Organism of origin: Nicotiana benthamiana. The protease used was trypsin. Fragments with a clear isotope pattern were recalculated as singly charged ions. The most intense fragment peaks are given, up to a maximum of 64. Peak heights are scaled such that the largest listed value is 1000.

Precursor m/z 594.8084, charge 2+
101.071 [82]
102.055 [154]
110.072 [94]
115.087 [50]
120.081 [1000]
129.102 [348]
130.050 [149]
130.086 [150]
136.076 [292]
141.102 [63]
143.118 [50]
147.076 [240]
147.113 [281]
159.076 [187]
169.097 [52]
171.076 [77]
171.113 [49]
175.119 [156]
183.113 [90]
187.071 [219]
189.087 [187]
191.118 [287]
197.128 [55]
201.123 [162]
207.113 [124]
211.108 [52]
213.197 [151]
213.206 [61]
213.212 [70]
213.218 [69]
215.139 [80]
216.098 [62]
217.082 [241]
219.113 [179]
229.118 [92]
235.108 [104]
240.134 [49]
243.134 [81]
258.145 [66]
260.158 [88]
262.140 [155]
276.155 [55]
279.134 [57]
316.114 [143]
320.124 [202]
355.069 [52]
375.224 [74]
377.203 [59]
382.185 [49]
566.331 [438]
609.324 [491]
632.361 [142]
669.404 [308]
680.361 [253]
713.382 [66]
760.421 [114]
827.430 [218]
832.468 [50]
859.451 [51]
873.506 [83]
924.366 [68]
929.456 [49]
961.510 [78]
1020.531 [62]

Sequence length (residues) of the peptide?
11 amino acid residues.

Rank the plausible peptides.
1. DAELQAALTEK (0.99)

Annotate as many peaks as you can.
147.113 y1, 276.155 y2, 377.203 y3, 632.361 y6, 760.421 y7, 873.506 y8, 187.071 b2, 316.114 b3, 129.102 y1-H2O, 130.086 y1-NH3, 258.145 y2-H2O, 159.076 a2, 101.071 imm. Q, 102.055 imm. E

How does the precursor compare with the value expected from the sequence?
The error is -1.0 ppm, given a calculated m/z of 594.8090.